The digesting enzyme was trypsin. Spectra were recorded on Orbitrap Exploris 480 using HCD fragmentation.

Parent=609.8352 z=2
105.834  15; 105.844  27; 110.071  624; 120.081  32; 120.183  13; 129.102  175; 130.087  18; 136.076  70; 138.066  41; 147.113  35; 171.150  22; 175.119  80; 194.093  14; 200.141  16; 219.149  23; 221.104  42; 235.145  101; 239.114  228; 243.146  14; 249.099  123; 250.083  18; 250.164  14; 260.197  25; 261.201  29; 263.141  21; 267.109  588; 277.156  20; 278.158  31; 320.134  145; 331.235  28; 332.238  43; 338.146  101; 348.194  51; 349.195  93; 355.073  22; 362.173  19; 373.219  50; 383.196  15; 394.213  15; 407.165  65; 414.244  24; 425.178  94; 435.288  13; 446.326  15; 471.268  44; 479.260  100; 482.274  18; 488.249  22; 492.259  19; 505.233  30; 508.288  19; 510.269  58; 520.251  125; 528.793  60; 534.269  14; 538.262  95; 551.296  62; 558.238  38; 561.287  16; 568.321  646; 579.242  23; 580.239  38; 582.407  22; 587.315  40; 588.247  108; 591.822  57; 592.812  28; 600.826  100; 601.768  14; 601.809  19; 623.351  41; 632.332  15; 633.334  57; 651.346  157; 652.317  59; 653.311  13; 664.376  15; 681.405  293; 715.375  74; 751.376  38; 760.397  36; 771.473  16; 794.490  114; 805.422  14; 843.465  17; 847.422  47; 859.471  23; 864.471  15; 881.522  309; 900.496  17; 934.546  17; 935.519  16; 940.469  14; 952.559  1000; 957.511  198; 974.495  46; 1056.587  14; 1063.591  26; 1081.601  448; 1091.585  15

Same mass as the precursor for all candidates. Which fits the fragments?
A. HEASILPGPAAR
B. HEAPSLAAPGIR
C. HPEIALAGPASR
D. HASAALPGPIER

Select A (HEASILPGPAAR). b and y ions matched to peaks: 15 for A, 6 for B, 4 for C and 3 for D.

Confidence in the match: high
Labelled peaks:
175.119 y1
414.244 y4
471.268 y5
568.321 y6
681.405 y7
794.490 y8
881.522 y9
952.559 y10
1081.601 y11
267.109 b2
338.146 b3
425.178 b4
538.262 b5
651.346 b6
805.422 b8
551.296 y6-NH3
664.376 y7-NH3
934.546 y10-H2O
1063.591 y11-H2O
249.099 b2-H2O
320.134 b3-H2O
407.165 b4-H2O
520.251 b5-H2O
633.334 b6-H2O
394.213 b8-H2O²⁺
239.114 a2
510.269 a5
623.351 a6
600.826 p-H2O²⁺
110.071 imm. H